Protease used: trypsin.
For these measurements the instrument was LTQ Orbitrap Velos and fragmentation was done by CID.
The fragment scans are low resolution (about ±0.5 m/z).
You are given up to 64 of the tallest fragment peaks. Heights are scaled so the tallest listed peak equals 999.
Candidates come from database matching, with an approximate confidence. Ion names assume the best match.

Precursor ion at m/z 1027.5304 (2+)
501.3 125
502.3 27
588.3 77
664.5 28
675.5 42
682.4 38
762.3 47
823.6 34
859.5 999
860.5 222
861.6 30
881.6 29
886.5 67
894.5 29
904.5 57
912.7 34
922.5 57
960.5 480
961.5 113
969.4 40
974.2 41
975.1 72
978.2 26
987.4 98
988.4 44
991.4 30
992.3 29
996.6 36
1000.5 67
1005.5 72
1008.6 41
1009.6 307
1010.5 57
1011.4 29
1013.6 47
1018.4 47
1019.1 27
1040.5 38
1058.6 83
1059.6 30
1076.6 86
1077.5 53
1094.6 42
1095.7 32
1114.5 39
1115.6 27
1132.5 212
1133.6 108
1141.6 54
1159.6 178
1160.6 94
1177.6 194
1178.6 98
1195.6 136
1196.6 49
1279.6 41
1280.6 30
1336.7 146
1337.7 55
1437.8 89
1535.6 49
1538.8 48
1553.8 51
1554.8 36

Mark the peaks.
859.5 y9, 960.5 y10, 860.5 y9 isotope, 1132.5 y12, 1177.6 b12-H2O, 1336.7 y14, 1195.6 b12, 501.3 y5, 961.5 y10 isotope, 1133.6 y12 isotope, 1178.6 b12-H2O isotope, 1437.8 y15, 1076.6 b11-H2O, 588.3 y6, 1005.5 b10-H2O, 904.5 b9-H2O, 922.5 b9, 1337.7 y14 isotope, 1077.5 b11-H2O isotope, 1553.8 b16, 1196.6 b12 isotope, 1538.8 y16, 762.3 y8, 1013.6 y11-H2O, 1094.6 b11, 675.5 y7, 1279.6 y13, 1114.5 y12-H2O, 1554.8 b16 isotope, 1095.7 b11 isotope, 1280.6 y13 isotope, 894.5 a9, 502.3 y5 isotope, 978.2 y20^2+

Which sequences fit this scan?
VLTTTTTGFTATPSSSPGTAR, probability 0.99

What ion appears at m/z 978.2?
That peak, m/z 978.2, is y20^2+: the last 20 residues (LTTTTTGFTATPSSSPGTAR), charge 2+.

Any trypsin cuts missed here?
Zero missed sites.

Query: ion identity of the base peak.
The ion y9 gives the peak at m/z 859.5; it corresponds to the last 9 residues (PSSSPGTAR), charge 1+.

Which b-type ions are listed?
b9, b11, b12 and b16.